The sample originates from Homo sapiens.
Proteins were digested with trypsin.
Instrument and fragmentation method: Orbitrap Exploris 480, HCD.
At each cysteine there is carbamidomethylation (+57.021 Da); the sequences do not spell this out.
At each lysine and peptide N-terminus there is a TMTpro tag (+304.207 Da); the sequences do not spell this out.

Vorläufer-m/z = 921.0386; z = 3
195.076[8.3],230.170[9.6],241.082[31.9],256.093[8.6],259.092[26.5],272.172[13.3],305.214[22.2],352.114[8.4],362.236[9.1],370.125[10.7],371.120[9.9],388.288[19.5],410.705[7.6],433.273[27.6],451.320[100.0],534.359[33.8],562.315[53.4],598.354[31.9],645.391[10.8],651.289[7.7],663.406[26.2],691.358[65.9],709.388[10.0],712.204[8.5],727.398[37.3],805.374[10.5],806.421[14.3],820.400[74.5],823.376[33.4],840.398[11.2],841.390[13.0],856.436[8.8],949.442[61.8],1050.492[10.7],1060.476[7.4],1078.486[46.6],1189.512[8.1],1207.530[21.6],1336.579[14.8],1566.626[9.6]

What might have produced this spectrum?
{"GAEEEEEEEDDDS(+79.97)GEEM(+15.99)K": "99%"}

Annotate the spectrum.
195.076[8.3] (?),230.170[9.6] (?),241.082[31.9] (EE-H2O internal),256.093[8.6] (?),259.092[26.5] (EE internal),272.172[13.3] (?),305.214[22.2] (cleaved tag),352.114[8.4] (?),362.236[9.1] (b1+),370.125[10.7] (?),371.120[9.9] (?),388.288[19.5] (?),410.705[7.6] (?),433.273[27.6] (b2+),451.320[100.0] (y1+),534.359[33.8] (y2-CH4SO+),562.315[53.4] (b3+),598.354[31.9] (y2+),645.391[10.8] (?),651.289[7.7] (?),663.406[26.2] (?),691.358[65.9] (b4+),709.388[10.0] (y3-H2O+),712.204[8.5] (?),727.398[37.3] (y3+),805.374[10.5] (?),806.421[14.3] (?),820.400[74.5] (b5+),823.376[33.4] (?),840.398[11.2] (?),841.390[13.0] (?),856.436[8.8] (y4+),949.442[61.8] (b6+),1050.492[10.7] (a7+),1060.476[7.4] (b7-H2O+),1078.486[46.6] (b7+),1189.512[8.1] (b8-H2O+),1207.530[21.6] (b8+),1336.579[14.8] (b9+),1566.626[9.6] (b11+)

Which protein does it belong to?
Dematin (DMTN, Q08495), residues 214 to 231.